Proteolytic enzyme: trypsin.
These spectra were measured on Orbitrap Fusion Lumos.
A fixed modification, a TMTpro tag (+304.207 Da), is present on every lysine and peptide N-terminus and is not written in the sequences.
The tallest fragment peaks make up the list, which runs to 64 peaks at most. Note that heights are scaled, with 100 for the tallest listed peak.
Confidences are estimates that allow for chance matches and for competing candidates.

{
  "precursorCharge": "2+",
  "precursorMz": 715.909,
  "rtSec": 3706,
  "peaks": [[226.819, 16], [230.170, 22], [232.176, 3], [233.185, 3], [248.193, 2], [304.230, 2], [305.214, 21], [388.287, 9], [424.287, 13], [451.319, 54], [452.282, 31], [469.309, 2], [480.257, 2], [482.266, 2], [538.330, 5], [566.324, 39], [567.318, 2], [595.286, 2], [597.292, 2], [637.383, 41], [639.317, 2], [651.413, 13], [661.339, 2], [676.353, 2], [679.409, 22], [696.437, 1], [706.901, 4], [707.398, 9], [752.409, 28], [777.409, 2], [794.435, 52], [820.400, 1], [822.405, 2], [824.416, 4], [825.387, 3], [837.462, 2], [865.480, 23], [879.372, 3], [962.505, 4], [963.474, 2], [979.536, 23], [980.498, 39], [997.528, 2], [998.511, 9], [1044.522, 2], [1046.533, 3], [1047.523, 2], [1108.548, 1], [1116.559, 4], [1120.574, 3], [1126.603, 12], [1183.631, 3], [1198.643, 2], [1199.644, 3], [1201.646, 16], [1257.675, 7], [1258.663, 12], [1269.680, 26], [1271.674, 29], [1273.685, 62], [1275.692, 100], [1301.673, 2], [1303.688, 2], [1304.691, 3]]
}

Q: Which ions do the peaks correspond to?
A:
y(1) 451.319
y(3) 637.383
y(4) 752.409
y(6) 979.536
b(1) 452.282
b(2) 566.324
b(3) 679.409
b(4) 794.435
b(5) 865.480
b(6) 980.498
b(4)-NH3 777.409
b(6)-NH3 963.474
a(1) 424.287
a(2) 538.330
a(3) 651.413
prec-H2O++ 706.901
prec-NH3++ 707.398
tag ion 305.214

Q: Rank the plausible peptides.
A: FNIDADK - 0.99

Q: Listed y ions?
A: y1, y3, y4 and y6.